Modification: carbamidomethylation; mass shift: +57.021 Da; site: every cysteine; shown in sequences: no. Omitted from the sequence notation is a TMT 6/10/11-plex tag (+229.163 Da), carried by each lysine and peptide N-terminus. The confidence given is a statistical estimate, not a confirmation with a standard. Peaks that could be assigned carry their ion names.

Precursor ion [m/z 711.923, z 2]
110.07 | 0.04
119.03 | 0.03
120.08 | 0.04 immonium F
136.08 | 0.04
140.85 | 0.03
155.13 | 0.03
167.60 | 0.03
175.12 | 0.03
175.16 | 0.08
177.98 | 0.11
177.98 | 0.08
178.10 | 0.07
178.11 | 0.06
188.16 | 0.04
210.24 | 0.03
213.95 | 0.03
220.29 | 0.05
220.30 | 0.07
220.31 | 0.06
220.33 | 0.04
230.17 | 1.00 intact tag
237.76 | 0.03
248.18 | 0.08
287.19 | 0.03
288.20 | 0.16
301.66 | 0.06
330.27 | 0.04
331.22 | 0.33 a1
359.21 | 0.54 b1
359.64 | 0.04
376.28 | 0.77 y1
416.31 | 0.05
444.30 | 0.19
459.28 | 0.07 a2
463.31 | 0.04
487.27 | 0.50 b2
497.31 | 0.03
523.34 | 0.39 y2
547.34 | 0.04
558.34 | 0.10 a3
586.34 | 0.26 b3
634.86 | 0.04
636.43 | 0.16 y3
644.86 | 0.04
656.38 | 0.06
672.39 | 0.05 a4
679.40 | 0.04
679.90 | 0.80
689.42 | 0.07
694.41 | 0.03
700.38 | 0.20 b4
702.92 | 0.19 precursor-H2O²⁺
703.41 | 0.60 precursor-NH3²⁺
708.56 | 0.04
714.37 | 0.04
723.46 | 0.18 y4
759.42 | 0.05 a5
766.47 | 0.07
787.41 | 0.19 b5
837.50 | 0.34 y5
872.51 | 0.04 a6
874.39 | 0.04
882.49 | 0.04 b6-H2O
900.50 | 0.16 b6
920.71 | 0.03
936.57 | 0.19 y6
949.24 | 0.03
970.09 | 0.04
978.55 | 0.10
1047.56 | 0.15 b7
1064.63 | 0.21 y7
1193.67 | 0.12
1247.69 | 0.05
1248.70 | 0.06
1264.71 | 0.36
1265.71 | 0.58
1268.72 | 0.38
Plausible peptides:
  EQVNSLFK (confident, 99%)
PTMs: only the fixed ones
Molecular formula: C59[13C]8H109N13[15N]2O18
Cleavages seen: 7 of 7
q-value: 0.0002
From protein: Phosphoribosylformylglycinamidine synthase subunit PurL (purL, A0ABX6NF98)
Location: 270-277
Organism: Oceanidesulfovibrio marinus
Order not shown by the fragments: none

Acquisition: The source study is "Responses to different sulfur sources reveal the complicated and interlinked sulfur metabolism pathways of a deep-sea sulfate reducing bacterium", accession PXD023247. The analysed material came from Oceanidesulfovibrio marinus. Conditions of this sample: run type: fraction series; strain: CS1; material: cells. Protease for the digest: trypsin. Mass spectrometer: Q Exactive Plus. Fragmentation method: HCD.